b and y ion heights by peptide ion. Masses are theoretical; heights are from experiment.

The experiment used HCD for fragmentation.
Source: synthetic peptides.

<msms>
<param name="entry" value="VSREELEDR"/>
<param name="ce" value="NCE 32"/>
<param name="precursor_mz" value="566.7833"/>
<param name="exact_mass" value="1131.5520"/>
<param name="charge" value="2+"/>
<mz>175.119 290.146 343.209 517.249 532.273 601.294 661.315 714.378 790.358 843.421 958.448</mz>
<intensity>100 80 13 7 20 20 13 13 33 67 93</intensity>
<assignment>"y1" "y2" "b3" "y8++" "y4" "b5" "y5" "b6" "y6" "b7" "b8"</assignment>
</msms>

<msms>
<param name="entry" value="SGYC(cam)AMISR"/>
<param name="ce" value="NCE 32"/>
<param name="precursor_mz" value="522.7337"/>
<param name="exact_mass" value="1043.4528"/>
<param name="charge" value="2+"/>
<mz>145.061 175.119 262.151 308.124 369.175 375.235 450.707 468.155 506.276 539.192 577.313 737.343 900.407 957.428</mz>
<intensity>6 7 14 12 12 16 7 2 35 2 77 100 12 4</intensity>
<assignment>"b2" "y1" "y2" "b3" "y6++" "y3" "y7++" "b4" "y4" "b5" "y5" "y6" "y7" "y8"</assignment>
</msms>

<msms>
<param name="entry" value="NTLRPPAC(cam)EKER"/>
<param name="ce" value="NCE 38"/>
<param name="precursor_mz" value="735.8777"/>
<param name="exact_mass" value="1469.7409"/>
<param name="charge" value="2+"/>
<mz>175.119 216.098 304.162 329.182 432.257 445.213 485.283 493.740 561.299 582.336 628.332 648.822 721.330 750.426 889.420 910.456 986.472 1039.499 1167.594 1296.636</mz>
<intensity>73 28 5 5 21 6 48 28 5 3 8 8 3 3 15 5 100 19 5 12</intensity>
<assignment>"y1" "b2" "y2" "b3" "y3" "y7++" "b4" "y8++" "y4" "b5" "y10++" "b11++" "y5" "b7" "y7" "b8" "y8" "b9" "b10" "b11"</assignment>
</msms>

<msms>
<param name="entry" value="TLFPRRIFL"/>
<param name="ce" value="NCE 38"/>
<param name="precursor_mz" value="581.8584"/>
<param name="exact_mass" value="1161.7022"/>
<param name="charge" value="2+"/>
<mz>132.102 215.139 279.170 362.207 386.235 401.258 442.777 474.793 516.311 531.335 548.355 615.361 801.509 948.578</mz>
<intensity>16 100 16 4 35 18 4 18 16 9 10 4 18 7</intensity>
<assignment>"y1" "b2" "y2" "b3" "b6++" "y6++" "b7++" "y7++" "b8++" "y8++" "y4" "b5" "y6" "y7"</assignment>
</msms>

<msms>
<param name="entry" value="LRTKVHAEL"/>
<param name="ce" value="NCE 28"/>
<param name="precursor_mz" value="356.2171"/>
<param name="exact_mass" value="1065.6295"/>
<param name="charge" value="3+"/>
<mz>132.102 261.145 270.192 299.705 368.235 371.240 403.753 468.275 477.280 499.335 598.404 735.462</mz>
<intensity>42 1 7 1 100 2 78 80 12 8 7 4</intensity>
<assignment>"y1" "y2" "b2" "b5++" "b6++" "b3" "b7++" "b8++" "y8++" "b4" "b5" "b6"</assignment>
</msms>

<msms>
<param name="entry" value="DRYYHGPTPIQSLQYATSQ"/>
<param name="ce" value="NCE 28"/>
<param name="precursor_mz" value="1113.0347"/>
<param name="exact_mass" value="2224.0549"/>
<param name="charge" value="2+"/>
<mz>147.076 234.108 272.135 335.156 406.193 435.199 569.257 598.262 664.823 697.315 708.339 735.321 764.881 792.342 810.399 828.910 889.395 897.431 910.442 945.960 990.443 996.484 1025.490 1040.000 1055.521 1200.580 1235.627 1328.638 1415.670 1490.749 1528.754</mz>
<intensity>16 18 6 11 7 3 17 15 10 10 12 71 17 17 3 100 3 3 84 91 35 51 5 27 17 21 7 13 3 5 6</intensity>
<assignment>"y1" "y2" "b2" "y3" "y4" "b3" "y5" "b4" "b11++" "y6" "b12++" "b5" "b13++" "b6" "y7" "b14++" "b7" "y8" "b15++" "b16++" "b8" "b17++" "y9" "b18++" "y18++" "b10" "y11" "b11" "b12" "y14" "b13"</assignment>
</msms>

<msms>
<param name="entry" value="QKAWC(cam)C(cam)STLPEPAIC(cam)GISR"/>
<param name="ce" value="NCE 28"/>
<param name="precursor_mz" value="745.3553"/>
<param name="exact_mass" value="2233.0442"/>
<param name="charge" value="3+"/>
<mz>175.119 262.151 328.198 432.257 437.234 511.713 514.277 550.282 568.255 592.287 606.824 616.781 674.308 681.302 705.371 776.408 873.461 1002.504 1022.418 1099.556 1135.502 1212.641 1361.598</mz>
<intensity>2 2 2 7 76 8 2 44 5 18 7 2 1 2 15 9 100 11 12 98 28 2 6</intensity>
<assignment>"y1" "y2" "b3" "y4" "y8++" "b8++" "b4" "y10++" "b9++" "y5" "y11++" "b10++" "b5" "b11++" "y6" "y7" "y8" "y9" "b8" "y10" "b9" "y11" "b11"</assignment>
</msms>

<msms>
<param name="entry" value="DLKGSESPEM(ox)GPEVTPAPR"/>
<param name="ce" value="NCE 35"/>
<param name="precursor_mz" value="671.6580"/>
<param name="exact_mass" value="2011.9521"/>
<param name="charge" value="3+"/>
<mz>175.119 220.634 229.118 271.158 272.172 343.209 357.213 407.701 414.235 433.740 440.262 472.222 501.267 535.769 541.309 630.309 640.378 648.816 692.332 717.341 769.420 814.394 866.473 923.495 943.437 1070.530 1090.472 1147.494</mz>
<intensity>18 13 9 3 18 8 2 3 6 24 100 4 6 3 80 12 49 8 2 28 20 2 39 46 15 4 2 3</intensity>
<assignment>"y1" "y4++" "b2" "y5++" "y2" "y3" "b3" "b8++" "b4" "y8++" "y4" "b9++" "b5" "y10++" "y5" "b6" "y6" "y12++" "y13++" "b7" "y7" "b8" "y8" "y9" "b9" "y10" "b10" "b11"</assignment>
</msms>

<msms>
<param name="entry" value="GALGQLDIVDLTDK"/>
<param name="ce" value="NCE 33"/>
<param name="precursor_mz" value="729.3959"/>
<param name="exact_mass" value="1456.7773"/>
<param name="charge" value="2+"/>
<mz>129.066 147.113 242.150 262.140 299.171 363.187 427.230 476.271 540.314 580.314 591.298 655.341 665.367 690.367 768.425 803.451 867.493 918.478 1031.562 1159.620 1216.642 1329.726</mz>
<intensity>13 16 56 31 87 57 18 52 9 2 72 5 4 66 3 40 1 100 87 15 60 3</intensity>
<assignment>"b2" "y1" "b3" "y2" "b4" "y3" "b5" "y4" "b6" "y10++" "y5" "b7" "y12++" "y6" "b8" "y7" "b9" "y8" "y9" "y10" "y11" "y12"</assignment>
</msms>

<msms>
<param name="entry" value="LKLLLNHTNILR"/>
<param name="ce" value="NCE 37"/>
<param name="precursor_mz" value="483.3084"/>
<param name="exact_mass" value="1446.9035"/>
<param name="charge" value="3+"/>
<mz>175.119 242.186 288.203 355.270 377.222 401.287 434.243 468.354 490.785 515.330 547.327 603.870 616.378 667.917 753.437 867.480 980.564 1093.648</mz>
<intensity>57 30 14 23 34 11 27 4 24 54 35 20 100 9 63 82 51 13</intensity>
<assignment>"y1" "b2" "y2" "b3" "y6++" "y3" "y7++" "b4" "y8++" "y4" "y9++" "y10++" "y5" "y11++" "y6" "y7" "y8" "y9"</assignment>
</msms>

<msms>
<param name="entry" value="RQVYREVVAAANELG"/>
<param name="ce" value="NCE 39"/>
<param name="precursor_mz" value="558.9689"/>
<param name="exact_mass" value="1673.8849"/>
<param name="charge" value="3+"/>
<mz>189.123 285.167 352.204 384.235 416.725 466.259 515.793 547.299 551.312 586.830 622.349 679.370 703.400 743.892 744.389</mz>
<intensity>19 1 2 1 6 6 12 1 33 60 44 100 2 52 37</intensity>
<assignment>"y2" "b2" "b5++" "b3" "b6++" "b7++" "b8++" "b4" "b9++" "b10++" "b11++" "b12++" "b5" "b13++" "y8"</assignment>
</msms>

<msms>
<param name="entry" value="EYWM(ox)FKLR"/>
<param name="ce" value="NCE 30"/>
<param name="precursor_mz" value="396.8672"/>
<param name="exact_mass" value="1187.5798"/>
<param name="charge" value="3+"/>
<mz>175.119 208.653 282.187 288.203 355.705 416.298 448.744 530.276 563.366 710.402</mz>
<intensity>28 3 23 48 100 43 80 5 93 33</intensity>
<assignment>"y1" "y3++" "y4++" "y2" "y5++" "y3" "y6++" "y7++" "y4" "y5"</assignment>
</msms>

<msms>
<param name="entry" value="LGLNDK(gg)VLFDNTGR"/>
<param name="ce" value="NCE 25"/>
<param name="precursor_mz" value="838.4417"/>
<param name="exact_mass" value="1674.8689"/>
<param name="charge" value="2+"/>
<mz>175.119 447.231 513.267 562.258 696.847 709.326 753.389 755.405 781.900 822.410 854.473 921.479 967.557 1114.625 1163.617 1278.644 1392.687</mz>
<intensity>13 21 13 37 14 55 29 15 43 100 32 48 33 12 25 18 11</intensity>
<assignment>"y1" "y4" "b5" "y5" "y11++" "y6" "y12++" "b6" "y13++" "y7" "b7" "y8" "b8" "b9" "y9" "y10" "y11"</assignment>
</msms>